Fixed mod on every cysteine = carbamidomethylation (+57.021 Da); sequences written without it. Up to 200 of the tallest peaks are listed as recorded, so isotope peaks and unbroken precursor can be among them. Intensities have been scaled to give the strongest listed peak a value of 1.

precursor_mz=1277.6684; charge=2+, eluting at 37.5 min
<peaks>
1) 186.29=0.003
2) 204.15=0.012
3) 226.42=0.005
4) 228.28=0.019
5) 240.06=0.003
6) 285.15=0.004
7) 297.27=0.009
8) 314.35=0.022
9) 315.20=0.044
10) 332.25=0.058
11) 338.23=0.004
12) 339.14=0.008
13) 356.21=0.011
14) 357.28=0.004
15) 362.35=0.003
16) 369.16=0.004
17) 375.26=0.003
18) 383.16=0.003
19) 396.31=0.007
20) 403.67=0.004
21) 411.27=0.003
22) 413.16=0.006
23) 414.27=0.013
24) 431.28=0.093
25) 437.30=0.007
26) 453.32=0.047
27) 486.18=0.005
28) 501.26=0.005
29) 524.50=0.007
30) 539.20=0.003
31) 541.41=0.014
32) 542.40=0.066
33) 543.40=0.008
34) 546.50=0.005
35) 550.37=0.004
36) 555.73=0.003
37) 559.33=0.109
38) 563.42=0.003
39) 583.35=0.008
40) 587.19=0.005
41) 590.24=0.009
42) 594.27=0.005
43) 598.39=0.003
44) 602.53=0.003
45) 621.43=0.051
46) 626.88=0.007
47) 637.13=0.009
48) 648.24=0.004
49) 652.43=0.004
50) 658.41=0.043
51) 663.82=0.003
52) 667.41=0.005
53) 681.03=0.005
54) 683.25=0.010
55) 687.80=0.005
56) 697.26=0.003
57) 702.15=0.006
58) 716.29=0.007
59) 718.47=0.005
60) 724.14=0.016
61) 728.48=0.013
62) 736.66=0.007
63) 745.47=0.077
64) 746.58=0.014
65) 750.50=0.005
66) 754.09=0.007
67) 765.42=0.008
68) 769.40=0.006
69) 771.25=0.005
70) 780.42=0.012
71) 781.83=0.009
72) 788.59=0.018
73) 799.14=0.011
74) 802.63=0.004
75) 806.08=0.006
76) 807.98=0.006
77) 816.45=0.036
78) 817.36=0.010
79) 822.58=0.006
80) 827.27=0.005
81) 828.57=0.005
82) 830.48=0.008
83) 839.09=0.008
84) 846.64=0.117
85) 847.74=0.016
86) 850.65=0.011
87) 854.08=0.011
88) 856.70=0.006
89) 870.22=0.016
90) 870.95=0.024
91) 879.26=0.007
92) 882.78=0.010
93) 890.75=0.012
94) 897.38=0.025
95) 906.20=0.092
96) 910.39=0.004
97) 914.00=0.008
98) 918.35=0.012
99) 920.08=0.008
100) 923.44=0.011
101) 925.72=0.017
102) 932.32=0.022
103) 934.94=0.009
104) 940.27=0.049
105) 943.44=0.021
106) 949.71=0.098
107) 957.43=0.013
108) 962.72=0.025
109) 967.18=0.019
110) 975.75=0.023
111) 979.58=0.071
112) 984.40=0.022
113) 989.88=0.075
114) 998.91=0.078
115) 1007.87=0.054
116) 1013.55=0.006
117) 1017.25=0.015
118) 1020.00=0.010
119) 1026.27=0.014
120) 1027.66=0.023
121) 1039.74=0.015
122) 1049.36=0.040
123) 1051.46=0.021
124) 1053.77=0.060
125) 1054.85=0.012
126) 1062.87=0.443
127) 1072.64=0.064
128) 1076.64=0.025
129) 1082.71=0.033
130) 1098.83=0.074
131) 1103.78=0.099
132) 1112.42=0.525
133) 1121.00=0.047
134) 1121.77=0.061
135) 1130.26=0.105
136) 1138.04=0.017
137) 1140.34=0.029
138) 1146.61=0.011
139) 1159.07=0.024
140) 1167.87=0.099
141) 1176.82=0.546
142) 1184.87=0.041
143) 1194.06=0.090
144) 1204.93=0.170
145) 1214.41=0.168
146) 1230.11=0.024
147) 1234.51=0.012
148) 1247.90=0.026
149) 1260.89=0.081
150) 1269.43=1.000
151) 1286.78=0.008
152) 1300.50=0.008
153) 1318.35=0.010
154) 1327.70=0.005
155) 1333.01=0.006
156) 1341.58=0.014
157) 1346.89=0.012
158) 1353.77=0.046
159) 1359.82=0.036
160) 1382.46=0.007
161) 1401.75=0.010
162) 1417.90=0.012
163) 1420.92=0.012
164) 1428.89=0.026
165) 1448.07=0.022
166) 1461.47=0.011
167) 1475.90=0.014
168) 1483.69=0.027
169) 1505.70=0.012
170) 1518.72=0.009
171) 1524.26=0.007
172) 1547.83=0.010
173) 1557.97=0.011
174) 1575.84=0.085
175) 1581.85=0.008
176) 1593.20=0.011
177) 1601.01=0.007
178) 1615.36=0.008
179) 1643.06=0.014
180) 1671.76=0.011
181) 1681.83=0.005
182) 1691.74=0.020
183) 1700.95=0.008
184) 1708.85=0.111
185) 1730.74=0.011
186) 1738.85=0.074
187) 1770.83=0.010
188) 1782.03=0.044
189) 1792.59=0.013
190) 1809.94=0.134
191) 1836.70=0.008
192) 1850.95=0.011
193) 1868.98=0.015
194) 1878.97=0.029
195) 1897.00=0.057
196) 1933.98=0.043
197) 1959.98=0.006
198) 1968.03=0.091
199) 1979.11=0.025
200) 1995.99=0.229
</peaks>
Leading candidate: APKRPAPKPEEASSEYASVQVQGK
Assignment confidence: secure, 99%
Precursor error: +1.4 ppm
Intensity explained: 43%
Bonds covered: 15 of 23
Protein's organism: Pogona vitticeps
Observed mass: 2553.322 Da
Residues the ladder does not order: A1-P2, K3-R4, P5-A6, P7-K8, P9-E10, A12-S13, S14-E15, Q22-G23
Ion assignments: b21++ = 1112.42, b20++ = 1062.87, b19 = 1995.99, b23++ = 1204.93, b17 = 1809.94, b8 = 846.64, y16 = 1708.85, y5 = 559.33, y4 = 431.28, a19 = 1968.03, y22++ = 1194.06, b15 = 1575.84, y7 = 745.47, b16 = 1738.85, y9 = 979.58, y5-NH3 = 542.40, b10 = 1072.64, y3 = 332.25, b18 = 1897.00, b6 = 621.43, b4 = 453.32, y13 = 1353.77, a17 = 1782.03, y3-NH3 = 315.20, y18 = 1933.98, y6 = 658.41, b13 = 1359.82, y8 = 816.45, b18-H2O = 1878.97, b14-H2O = 1428.89, b19-NH3 = 1979.11, y3-H2O = 314.35, y20++ = 1051.46, b8 isotope = 847.74, y7 isotope = 746.58, y8 isotope = 817.36, y5-NH3 isotope = 543.40

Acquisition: Origin (species): Pogona vitticeps. Enzymatic digestion was performed using trypsin. The mass spectrometer was Orbitrap Fusion Lumos. Fragments were measured at unit resolution, so match them within 0.5 m/z.